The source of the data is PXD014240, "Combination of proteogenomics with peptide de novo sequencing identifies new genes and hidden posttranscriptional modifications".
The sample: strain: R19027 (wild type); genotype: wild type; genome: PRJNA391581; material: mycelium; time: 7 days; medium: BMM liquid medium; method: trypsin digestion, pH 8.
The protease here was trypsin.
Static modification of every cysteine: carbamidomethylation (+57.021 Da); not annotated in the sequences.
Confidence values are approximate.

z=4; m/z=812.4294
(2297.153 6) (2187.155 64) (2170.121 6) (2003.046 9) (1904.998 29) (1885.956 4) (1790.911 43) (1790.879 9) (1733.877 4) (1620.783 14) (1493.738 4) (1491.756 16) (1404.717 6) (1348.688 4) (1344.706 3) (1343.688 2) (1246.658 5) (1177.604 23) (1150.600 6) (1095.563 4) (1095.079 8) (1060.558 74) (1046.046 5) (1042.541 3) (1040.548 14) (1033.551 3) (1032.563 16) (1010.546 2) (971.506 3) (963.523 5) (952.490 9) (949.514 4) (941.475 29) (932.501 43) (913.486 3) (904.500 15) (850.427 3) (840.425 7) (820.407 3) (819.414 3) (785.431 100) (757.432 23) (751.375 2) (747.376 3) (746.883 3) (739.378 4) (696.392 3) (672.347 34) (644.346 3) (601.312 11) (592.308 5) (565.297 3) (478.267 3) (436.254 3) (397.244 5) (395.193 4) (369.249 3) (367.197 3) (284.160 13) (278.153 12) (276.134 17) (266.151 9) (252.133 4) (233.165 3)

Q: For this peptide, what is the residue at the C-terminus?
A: The residue is lysine (K).

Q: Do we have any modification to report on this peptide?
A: No modification to report.

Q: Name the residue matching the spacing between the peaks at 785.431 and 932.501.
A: Observed 147.070, residue mass 147.068, matched to phenylalanine (F).

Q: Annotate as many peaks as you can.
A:
278.153 y2
478.267 y4
592.308 y5
739.378 y6
840.425 y7
941.475 y8
1040.548 y9
1177.604 y10
1404.717 y13
1491.756 y14
1620.783 y15
1733.877 y16
1790.911 y17
952.490 y18^2+
2003.046 y19
2187.155 y21
601.312 b5
672.347 b6
785.431 b7
932.501 b8
1060.558 b9
1343.688 b12
1885.956 y18-H2O
2170.121 y21-NH3
2297.153 y22-H2O
1042.541 b9-H2O
913.486 b17-NH3^2+
1095.079 b21-H2O^2+
1095.563 b21-NH3^2+
644.346 a6
757.432 a7
904.500 a8
1032.563 a9
266.151 int. PSV-H2O
276.134 int. FQ
284.160 int. PSV
397.244 int. PSVL

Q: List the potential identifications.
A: FRAPEALFQPSVLGLESGGIHVTTFNSIMK, confident

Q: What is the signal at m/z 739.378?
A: The ion y6 accounts for m/z 739.378: the last 6 residues (FNSIMK), charge 1+.